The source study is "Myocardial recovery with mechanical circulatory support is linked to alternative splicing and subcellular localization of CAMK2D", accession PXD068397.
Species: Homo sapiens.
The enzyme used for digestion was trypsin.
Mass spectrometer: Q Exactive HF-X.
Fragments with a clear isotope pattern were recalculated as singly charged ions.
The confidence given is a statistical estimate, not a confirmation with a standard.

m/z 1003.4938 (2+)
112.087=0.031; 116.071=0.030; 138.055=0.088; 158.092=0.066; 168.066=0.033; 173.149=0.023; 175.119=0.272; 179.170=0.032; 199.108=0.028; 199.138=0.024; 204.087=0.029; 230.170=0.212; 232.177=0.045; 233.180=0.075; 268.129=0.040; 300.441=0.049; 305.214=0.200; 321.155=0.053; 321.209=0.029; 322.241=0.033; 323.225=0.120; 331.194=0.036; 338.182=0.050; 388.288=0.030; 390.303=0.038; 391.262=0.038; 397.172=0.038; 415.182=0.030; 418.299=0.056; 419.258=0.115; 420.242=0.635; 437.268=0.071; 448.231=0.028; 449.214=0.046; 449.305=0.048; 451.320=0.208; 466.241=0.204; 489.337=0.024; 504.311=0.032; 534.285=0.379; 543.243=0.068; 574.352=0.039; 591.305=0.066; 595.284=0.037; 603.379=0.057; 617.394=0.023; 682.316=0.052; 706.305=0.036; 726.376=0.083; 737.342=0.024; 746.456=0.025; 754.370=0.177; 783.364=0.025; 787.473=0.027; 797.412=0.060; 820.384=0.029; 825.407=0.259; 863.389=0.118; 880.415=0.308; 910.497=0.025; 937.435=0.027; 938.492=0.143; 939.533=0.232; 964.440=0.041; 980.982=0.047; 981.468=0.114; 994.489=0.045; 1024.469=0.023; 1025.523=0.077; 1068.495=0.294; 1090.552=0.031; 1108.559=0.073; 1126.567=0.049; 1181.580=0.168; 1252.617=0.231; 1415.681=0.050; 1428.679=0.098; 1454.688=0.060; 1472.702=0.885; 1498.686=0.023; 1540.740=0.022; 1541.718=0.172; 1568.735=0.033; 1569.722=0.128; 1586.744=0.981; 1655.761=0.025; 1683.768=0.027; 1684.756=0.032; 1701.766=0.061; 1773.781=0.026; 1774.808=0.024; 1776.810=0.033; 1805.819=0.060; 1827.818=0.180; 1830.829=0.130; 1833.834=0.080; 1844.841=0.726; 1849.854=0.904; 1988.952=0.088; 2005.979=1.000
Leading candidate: [TMTpro]-N[Deamidated]NGYAISTPTSEQYR
P(correct): 98%
Elemental formula: C80[13C]7H133N21[15N]2O31
Calculated mass: 2004.9713 Da
Precursor error: +0.9 ppm
Intensity explained: 62%
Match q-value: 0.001
Protein: 2-oxoisovalerate dehydrogenase subunit alpha, mitochondrial (BCKDHA, P12694)
Taxon: Homo sapiens
Measured neutral mass: 2004.973 Da
Annotated peaks:
112.087	immonium R-NH3
158.092	y1-NH3
175.119	y1
199.108	TP internal
305.214	whole tag
321.155	y2-NH3
338.182	y2
415.182	PTSE internal
420.242	b1
448.231	y3-H2O
449.214	y3-NH3
466.241	y3
534.285	b2
543.243	PTSEQ internal
591.305	b3
595.284	y4
682.316	y5
706.305	PTSEQY internal
726.376	a4
737.342	b4-NH3
754.370	b4
783.364	y6
797.412	a5
825.407	b5
863.389	y7-NH3
880.415	y7
910.497	a6
938.492	b6
964.440	y8-NH3
981.468	y8
994.489	parent-H2O^2
1025.523	b7
1068.495	y9
1108.559	b8-H2O
1126.567	b8
1181.580	y10
1252.617	y11
1415.681	y12
1454.688	y13-H2O
1472.702	y13
1540.740	b12
1568.735	y14-H2O
1569.722	y14-NH3
1586.744	y14
2005.979	parent